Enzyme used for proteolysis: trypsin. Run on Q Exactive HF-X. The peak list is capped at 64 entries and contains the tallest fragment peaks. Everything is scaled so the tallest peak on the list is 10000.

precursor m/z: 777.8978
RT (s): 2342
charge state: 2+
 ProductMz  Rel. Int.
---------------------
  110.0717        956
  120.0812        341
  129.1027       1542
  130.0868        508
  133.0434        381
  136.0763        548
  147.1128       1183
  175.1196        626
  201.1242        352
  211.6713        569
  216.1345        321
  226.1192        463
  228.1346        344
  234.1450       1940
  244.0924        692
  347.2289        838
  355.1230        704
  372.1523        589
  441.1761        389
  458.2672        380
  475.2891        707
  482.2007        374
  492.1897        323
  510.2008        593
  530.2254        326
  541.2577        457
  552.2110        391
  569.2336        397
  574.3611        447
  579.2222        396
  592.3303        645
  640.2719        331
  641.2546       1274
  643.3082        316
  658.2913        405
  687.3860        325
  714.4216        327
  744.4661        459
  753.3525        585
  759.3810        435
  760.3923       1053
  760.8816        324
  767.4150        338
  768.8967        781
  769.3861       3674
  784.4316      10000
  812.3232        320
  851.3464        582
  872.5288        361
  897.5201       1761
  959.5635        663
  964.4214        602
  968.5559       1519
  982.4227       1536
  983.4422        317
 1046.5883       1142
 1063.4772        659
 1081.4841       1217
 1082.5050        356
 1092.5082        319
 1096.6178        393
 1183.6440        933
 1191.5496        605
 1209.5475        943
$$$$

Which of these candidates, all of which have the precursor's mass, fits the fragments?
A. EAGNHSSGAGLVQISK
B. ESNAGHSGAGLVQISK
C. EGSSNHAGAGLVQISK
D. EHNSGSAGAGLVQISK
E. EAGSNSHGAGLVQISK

EAGNHSSGAGLVQISK, listed as A. Matched b and y ion counts: 12 for A, 9 for B, 7 for C, 7 for D and 8 for E.

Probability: 99%
Matched peaks:
147.1128 → y1
234.1450 → y2
347.2289 → y3
475.2891 → y4
574.3611 → y5
744.4661 → y7
872.5288 → y9
959.5635 → y10
1046.5883 → y11
1183.6440 → y12
592.3303 → y12++
372.1523 → b4
129.1027 → y1-H2O
130.0868 → y1-NH3
216.1345 → y2-H2O
458.2672 → y4-NH3
355.1230 → b4-NH3
492.1897 → b5-NH3
579.2222 → b6-NH3
964.4214 → b11-NH3
1063.4772 → b12-NH3
1191.5496 → b13-NH3
768.8967 → prec-H2O++
769.3861 → prec-NH3++
110.0717 → Imm-H